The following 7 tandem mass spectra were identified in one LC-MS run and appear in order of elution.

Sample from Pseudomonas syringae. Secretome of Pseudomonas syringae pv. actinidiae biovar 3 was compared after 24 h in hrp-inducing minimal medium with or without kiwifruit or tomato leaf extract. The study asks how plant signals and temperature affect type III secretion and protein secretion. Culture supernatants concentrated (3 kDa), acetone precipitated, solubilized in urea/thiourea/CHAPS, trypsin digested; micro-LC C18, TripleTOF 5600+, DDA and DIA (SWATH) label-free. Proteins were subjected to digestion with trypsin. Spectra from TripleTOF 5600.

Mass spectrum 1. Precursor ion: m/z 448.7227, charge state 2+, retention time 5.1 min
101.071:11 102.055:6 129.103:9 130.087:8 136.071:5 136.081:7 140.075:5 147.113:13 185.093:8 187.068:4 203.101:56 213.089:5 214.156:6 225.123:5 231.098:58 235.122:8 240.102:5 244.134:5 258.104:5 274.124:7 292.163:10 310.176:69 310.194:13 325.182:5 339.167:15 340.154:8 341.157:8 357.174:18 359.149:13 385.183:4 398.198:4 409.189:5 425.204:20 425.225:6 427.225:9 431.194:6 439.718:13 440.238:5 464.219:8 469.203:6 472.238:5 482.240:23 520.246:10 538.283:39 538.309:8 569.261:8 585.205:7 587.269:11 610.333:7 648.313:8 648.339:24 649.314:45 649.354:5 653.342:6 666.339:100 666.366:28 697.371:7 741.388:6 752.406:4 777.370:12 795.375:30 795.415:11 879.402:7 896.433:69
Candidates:
1. TEQIDYK (prob. 99%)
Intensity explained: 68%; Backbone bonds with an ion: 6 of 6; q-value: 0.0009
Marked peaks: 666.339 y_5, 896.433 precursor, 310.176 y_2, 231.098 b_2, 203.101 a_2, 649.314 y_5-NH3, 538.283 y_4, 795.375 y_6, 648.339 y_5-H2O, 425.204 y_3, 357.174 internal QID, 147.113 y_1, 359.149 b_3, 439.718 precursor-H2O^2+, 777.370 y_6-H2O, 101.071 Imm-Q, 587.269 b_5, 292.163 y_2-H2O, 129.103 y_1-H2O, 130.087 y_1-NH3, 569.261 b_5-H2O, 102.055 Imm-E, 213.089 b_2-H2O, 472.238 b_4, 398.198 y_6^2+

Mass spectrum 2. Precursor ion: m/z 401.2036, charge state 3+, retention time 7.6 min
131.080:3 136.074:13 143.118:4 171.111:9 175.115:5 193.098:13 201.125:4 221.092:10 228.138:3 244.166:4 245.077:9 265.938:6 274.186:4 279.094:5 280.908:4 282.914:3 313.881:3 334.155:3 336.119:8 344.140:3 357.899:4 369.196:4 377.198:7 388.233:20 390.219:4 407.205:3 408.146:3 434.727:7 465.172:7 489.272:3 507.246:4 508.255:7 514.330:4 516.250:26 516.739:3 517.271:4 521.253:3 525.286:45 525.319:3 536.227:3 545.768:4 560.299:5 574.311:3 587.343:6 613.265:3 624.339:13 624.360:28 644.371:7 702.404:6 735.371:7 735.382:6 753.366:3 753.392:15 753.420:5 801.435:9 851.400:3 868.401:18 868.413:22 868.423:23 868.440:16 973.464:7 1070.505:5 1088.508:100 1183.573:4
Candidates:
1. LGYDEVHNVR (prob. 99%)
Intensity explained: 61%; Backbone bonds with an ion: 8 of 9; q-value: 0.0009
Marked peaks: 1088.508 y_9, 525.286 y_4, 624.360 y_5, 516.250 y_8^2+, 868.423 y_7, 388.233 y_3, 753.392 y_6, 136.074 Imm-Y, 193.098 internal GY-CO, 221.092 internal GY, 245.077 internal DE, 171.111 b_2, 336.119 internal GYD, 377.198 y_6^2+, 508.255 y_4-NH3, 735.382 y_6-H2O, 1070.505 y_9-H2O, 279.094 internal YD, 143.118 a_2, 274.186 y_2, 507.246 y_8-H2O^2+, 851.400 y_7-NH3

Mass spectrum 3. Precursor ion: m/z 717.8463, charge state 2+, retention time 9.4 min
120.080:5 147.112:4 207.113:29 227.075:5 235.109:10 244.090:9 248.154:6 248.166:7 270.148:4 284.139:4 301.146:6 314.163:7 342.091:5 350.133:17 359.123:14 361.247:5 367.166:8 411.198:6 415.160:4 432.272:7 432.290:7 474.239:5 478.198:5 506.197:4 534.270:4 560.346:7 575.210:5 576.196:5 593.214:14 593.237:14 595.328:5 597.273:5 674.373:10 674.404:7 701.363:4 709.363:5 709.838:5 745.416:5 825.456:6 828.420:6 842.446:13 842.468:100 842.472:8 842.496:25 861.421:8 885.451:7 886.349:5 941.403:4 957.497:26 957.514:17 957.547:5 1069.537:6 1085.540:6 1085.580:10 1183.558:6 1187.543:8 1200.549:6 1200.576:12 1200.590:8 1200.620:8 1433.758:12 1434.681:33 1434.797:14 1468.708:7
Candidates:
1. SFDQDPANQALTK (prob. 99%)
Intensity explained: 37%; Backbone bonds with an ion: 11 of 12; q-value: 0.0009; Protein's organism: Pseudomonas syringae
Marked peaks: 1434.681 precursor, 207.113 a_2, 957.497 y_9, 350.133 b_3, 593.214 b_5, 235.109 b_2, 674.373 y_6, 1200.590 y_11, 842.472 y_8, 1187.543 b_11, 560.346 y_5, 432.290 y_4, 411.198 internal PANQ, 1085.540 y_10, 825.456 y_8-NH3, 1183.558 y_11-NH3, 575.210 b_5-H2O, 361.247 y_3, 576.196 b_5-NH3, 120.080 Imm-F, 478.198 b_4, 745.416 y_7, 147.112 y_1, 534.270 y_10-H2O^2+

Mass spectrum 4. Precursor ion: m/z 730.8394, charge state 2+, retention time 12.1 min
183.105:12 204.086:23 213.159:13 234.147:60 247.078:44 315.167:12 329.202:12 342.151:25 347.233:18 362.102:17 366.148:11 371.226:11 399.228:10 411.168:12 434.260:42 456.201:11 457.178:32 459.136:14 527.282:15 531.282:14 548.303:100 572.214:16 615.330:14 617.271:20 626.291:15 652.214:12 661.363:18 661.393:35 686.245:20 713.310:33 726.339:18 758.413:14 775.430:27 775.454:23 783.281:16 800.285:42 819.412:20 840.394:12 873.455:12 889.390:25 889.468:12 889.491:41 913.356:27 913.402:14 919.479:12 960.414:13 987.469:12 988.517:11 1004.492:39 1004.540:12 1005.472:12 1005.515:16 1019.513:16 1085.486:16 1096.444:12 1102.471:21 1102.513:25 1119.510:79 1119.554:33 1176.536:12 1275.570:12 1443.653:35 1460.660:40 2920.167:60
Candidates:
1. (-17.03)-QVMDDNNLNSLSK (prob. 99%)
Intensity explained: 49%; Backbone bonds with an ion: 9 of 12; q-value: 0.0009
Marked peaks: 548.303 y_5, 1119.510 y_10, 234.147 y_2, 434.260 y_4, 800.285 b_7, 1460.660 precursor, 1004.492 y_9, 661.393 y_6, 457.178 b_4, 913.356 b_8, 775.430 y_7, 342.151 b_3, 1102.513 y_10-NH3, 617.271 y_11-NH3^2+, 686.245 b_6, 347.233 y_3, 362.102 internal MDD, 531.282 y_5-NH3, 758.413 y_7-NH3, 889.468 y_8, 315.167 internal LNS, 987.469 y_9-NH3, 1096.444 b_10-H2O

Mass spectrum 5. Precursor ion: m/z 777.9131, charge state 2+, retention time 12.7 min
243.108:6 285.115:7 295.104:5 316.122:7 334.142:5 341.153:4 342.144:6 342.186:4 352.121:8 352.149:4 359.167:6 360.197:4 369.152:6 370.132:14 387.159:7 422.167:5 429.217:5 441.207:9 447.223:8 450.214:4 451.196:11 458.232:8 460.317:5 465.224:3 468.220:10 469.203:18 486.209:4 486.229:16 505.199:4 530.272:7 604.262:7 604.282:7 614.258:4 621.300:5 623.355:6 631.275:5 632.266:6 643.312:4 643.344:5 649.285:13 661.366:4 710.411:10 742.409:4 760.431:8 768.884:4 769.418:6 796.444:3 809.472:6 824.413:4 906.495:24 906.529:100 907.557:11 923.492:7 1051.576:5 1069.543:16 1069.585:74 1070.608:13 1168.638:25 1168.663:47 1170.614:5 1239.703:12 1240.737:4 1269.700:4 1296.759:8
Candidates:
1. GSNGAVYPVSYTLVK (prob. 99%)
Intensity explained: 59%; Backbone bonds with an ion: 7 of 14; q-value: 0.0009
Marked peaks: 906.529 y_8, 1069.585 y_9, 1168.663 y_10, 469.203 b_6-NH3, 486.229 b_6, 370.132 b_5-NH3, 649.285 b_7, 1239.703 y_11, 468.220 b_6-H2O, 710.411 y_6, 458.232 a_6, 447.223 internal YPVS, 387.159 b_5, 316.122 b_4, 632.266 b_7-NH3, 243.108 internal NGA, 809.472 y_7, 359.167 a_5, 369.152 b_5-H2O, 621.300 a_7, 631.275 b_7-H2O, 1051.576 y_9-H2O, 460.317 y_4, 352.149 internal SYT

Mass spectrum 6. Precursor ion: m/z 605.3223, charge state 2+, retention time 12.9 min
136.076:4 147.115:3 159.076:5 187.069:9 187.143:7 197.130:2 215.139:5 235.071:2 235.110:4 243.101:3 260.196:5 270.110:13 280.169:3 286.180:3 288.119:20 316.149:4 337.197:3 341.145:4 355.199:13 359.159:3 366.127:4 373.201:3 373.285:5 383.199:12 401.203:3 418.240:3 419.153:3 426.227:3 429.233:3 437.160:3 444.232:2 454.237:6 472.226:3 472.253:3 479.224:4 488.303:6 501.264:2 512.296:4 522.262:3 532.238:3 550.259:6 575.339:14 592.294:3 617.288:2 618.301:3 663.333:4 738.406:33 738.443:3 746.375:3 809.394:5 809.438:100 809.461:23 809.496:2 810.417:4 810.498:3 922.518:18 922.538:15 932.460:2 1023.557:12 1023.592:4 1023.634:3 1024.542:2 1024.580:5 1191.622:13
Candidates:
1. GETIAYSDLLK (prob. 99%)
Intensity explained: 63%; Backbone bonds with an ion: 9 of 10; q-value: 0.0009
Marked peaks: 809.438 y_7, 738.406 y_6, 288.119 b_3, 922.518 y_8, 575.339 y_5, 270.110 b_3-H2O, 1023.557 y_9, 383.199 b_4-H2O, 187.069 b_2, 187.143 internal TI-CO, 488.303 y_4, 454.237 b_5-H2O, 260.196 y_2, 159.076 a_2, 373.285 y_3, 215.139 internal TI, 366.127 internal YSD, 136.076 Imm-Y, 316.149 internal SDL, 512.296 y_9^2+, 147.115 y_1, 401.203 b_4, 429.233 internal SDLL, 617.288 b_6-H2O, 197.130 internal TI-H2O

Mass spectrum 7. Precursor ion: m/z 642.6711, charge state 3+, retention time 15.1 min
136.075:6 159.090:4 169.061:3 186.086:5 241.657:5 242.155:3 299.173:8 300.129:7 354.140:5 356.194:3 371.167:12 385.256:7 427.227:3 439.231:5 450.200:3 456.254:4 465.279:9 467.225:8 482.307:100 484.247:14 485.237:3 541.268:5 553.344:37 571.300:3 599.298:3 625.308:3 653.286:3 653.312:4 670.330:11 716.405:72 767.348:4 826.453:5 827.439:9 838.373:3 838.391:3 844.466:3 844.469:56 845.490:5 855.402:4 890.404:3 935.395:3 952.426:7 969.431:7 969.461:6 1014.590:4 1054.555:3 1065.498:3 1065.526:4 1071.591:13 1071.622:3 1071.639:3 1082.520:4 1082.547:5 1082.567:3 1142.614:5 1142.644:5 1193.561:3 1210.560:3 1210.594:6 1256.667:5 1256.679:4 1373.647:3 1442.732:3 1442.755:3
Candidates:
1. GQNALWNAGGIQYAPPIR (prob. 99%)
Intensity explained: 84%; Backbone bonds with an ion: 14 of 17; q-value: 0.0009
Marked peaks: 482.307 y_4, 716.405 y_6, 844.469 y_7, 553.344 y_5, 484.247 b_5, 1071.591 y_10, 371.167 b_4, 670.330 b_6, 827.439 y_7-NH3, 465.279 y_4-NH3, 467.225 b_5-NH3, 299.173 internal NAL, 300.129 b_3, 385.256 y_3, 952.426 b_10-NH3, 1210.594 b_12, 969.461 b_10, 136.075 Imm-Y, 186.086 b_2, 241.657 y_4^2+, 1082.547 b_11, 354.140 b_4-NH3, 1142.644 y_11, 1014.590 y_9, 855.402 b_8, 653.312 b_6-NH3, 767.348 b_7-NH3, 159.090 Imm-W, 456.254 a_5, 1256.679 y_12, 1442.755 y_13, 1373.647 b_13, 427.227 internal QNAL, 838.391 b_8-NH3, 1193.561 b_12-NH3, 1054.555 y_10-NH3, 1065.498 b_11-NH3, 169.061 b_2-NH3, 356.194 internal GGIQ